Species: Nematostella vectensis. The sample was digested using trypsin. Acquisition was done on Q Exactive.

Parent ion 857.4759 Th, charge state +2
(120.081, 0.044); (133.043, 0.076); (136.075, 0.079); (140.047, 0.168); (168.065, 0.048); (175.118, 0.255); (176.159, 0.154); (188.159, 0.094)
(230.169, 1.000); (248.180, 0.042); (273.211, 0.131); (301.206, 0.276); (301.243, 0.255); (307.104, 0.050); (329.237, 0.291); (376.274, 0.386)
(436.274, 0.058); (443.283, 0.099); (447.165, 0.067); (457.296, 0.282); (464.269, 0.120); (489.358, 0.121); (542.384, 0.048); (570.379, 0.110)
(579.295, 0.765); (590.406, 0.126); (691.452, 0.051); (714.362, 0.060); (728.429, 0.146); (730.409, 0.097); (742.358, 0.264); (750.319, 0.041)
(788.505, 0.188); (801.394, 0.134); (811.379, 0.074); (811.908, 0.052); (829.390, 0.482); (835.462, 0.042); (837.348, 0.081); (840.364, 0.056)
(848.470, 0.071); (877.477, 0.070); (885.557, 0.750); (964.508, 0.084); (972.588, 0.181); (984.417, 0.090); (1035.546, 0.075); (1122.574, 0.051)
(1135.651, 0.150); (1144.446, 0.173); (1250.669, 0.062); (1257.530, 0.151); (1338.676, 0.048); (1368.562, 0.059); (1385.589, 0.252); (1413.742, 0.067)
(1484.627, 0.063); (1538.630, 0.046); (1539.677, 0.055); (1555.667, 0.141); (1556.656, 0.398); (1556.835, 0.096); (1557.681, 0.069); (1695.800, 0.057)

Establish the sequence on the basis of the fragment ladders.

The precursor ion at m/z 857.4759 carries charge 2+, so its neutral mass is 1712.937 Da.

With water plus a proton (19.018) as the starting point, the y ladder from the C-terminus reads:
y1 376.274: +357.256 = K(+229.16)
y2 489.358: +113.084 = L/I
y3 590.406: +101.048 = T
y4 691.452: +101.046 = T
y5 788.505: +97.053 = P
y6 885.557: +97.052 = P
y7 972.588: +87.031 = S
y8 1135.651: +163.063 = Y
y9 1250.669: +115.018 = D
y10 1413.742: +163.073 = Y
From the end of the y ladder to the whole peptide (MH+): 300.20 = A with the terminal +229.16

The b series goes from the N-terminus, and its starting value is a proton (1.007):
b1 301.206: +300.199 = A with the terminal +229.16
b2 464.269: +163.063 = Y
b3 579.295: +115.026 = D
b4 742.358: +163.063 = Y
b5 829.390: +87.032 = S
b? 1338.676: +509.286 = an unresolved gap
Difference between MH+ less water and the last b ion: 357.26 = K(+229.16)

Sequence matched: (+229.16)-AYDYSPPTTIK(+229.16) (theoretical mass 1712.939 Da). The mass differences alone cannot distinguish L from I.

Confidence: 99%
Interpreted peaks:
Imm-Y	136.075
whole tag	230.169
a1	273.211
b1	301.206
y1	376.274
a2	436.274
y6++	443.283
b2	464.269
y2	489.358
b3	579.295
y3	590.406
y4	691.452
a4	714.362
b4	742.358
y5	788.505
a5	801.394
b5-H2O	811.379
b5	829.390
parent-H2O++	848.470
y6	885.557
y7	972.588
y8	1135.651
y9	1250.669
b10	1338.676
y10	1413.742